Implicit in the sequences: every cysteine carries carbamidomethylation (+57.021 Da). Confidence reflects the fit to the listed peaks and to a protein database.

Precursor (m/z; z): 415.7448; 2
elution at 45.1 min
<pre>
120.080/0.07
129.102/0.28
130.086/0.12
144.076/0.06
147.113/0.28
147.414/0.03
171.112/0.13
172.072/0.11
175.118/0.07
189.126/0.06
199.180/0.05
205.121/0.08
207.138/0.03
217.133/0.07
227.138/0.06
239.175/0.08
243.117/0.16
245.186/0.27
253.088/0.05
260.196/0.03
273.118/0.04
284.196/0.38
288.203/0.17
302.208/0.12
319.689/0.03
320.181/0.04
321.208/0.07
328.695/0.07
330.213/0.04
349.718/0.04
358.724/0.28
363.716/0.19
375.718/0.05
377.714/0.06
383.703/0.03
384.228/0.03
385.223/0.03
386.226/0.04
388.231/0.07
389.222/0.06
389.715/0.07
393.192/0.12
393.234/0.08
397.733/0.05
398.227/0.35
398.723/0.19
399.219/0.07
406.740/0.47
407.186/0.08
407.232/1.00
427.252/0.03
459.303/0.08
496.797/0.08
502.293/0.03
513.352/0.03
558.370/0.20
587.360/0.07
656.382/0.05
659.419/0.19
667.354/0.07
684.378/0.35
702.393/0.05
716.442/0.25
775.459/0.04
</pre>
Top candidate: NGTVRGVK [almost certain, 98%]
Mods: none
Formula: C34H63N13O11
Monoisotopic mass: 829.4770 Da
Cleavages seen: 5 of 7
Measured neutral mass: 829.475 Da
Order taken from the database: R5-V7
Peaks accounted for: 147.113: y1 +K; 459.303: y4 +RGV; 558.370: y5 +V; 659.419: y6 +T; 330.213: y6++; 716.442: y7 +G; 358.724: y7++; 172.072: b2 +NG; 273.118: b3 +T; 684.378: b7; 129.102: y1-H2O; 130.086: y1-NH3; 321.208: y6-H2O++; 349.718: y7-H2O++; 667.354: b7-NH3; 144.076: a2; 656.382: a7; 406.740: parent-H2O++; 407.232: parent-NH3++

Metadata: Sample details: run type: standard. Fragmentation method: HCD. No biological sample was used; the peptides were synthesised.